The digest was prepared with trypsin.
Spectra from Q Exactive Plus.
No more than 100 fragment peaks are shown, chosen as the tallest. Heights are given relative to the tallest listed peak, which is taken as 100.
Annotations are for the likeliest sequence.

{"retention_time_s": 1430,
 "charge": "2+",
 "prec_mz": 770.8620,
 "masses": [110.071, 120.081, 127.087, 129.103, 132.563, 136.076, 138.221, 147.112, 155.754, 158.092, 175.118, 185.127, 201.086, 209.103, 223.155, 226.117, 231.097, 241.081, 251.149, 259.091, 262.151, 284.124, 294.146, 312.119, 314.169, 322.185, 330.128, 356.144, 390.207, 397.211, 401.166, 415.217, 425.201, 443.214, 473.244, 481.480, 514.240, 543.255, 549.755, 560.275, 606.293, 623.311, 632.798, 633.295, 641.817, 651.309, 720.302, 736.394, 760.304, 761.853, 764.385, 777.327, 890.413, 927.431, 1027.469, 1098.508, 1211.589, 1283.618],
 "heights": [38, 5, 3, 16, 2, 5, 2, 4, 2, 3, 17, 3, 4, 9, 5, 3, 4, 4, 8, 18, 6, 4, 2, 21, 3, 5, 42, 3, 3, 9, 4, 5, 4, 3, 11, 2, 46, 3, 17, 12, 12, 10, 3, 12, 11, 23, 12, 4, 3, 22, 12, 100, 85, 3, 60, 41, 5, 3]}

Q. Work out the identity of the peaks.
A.
110.071 → imm(H)
158.092 → y1-NH3
175.118 → y1
185.127 → int AL
201.086 → int EA
209.103 → int AH
223.155 → int HL-CO
231.097 → a2
241.081 → b2-H2O
251.149 → int HL
259.091 → b2
262.151 → y2
312.119 → b3-H2O
314.169 → int EAL
322.185 → int LAH
330.128 → b3
415.217 → a4
425.201 → b4-H2O
443.214 → b4
473.244 → y4
514.240 → y9²⁺
543.255 → y5-NH3
549.755 → y10²⁺
560.275 → y5
606.293 → y11²⁺
623.311 → a6
633.295 → b6-H2O
641.817 → y12²⁺
651.309 → b6
720.302 → y6
736.394 → a7
760.304 → y7-NH3
761.853 → precursor-H2O²⁺
764.385 → b7
777.327 → y7
890.413 → y8
1027.469 → y9
1098.508 → y10
1211.589 → y11

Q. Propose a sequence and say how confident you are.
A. EEALAHLGC[Carbamidomethyl]SPNSR
How sure: secure